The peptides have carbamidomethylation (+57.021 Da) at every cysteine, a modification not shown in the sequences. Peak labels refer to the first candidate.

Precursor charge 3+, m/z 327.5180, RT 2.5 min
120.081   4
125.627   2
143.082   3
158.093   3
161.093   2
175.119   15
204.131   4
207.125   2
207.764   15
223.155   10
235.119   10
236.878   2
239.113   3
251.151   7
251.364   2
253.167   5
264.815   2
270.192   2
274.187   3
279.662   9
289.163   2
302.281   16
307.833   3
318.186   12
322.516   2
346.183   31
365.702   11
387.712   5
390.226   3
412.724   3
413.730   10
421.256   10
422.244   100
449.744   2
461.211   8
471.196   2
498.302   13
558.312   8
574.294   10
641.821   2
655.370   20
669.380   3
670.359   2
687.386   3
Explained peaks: 175.119 y1; 289.163 y2; 346.183 y3; 461.211 y4; 574.294 y5; 365.702 y6^2; 422.244 y7^2; 251.151 b2; 204.131 b3^2; 318.186 b5^2; 158.093 y1-NH3; 413.730 y7-NH3^2; 390.226 b3-NH3; 223.155 a2; 270.192 int. LR; 498.302 int. LRLD
Proposed peptide: HLRLDGNR (confidence 99%)
Modified residues: none
Chemical formula: C40H69N17O12
Theoretical neutral mass: 979.5312 Da
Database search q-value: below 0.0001
Organism: Homo sapiens
Residues the ladder does not order: none

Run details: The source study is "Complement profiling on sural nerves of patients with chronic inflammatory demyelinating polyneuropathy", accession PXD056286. Source species: Homo sapiens. Sample conditions: material: sural nerve. Digestion was done with trypsin. Instrument = Q Exactive HF; fragmentation = HCD.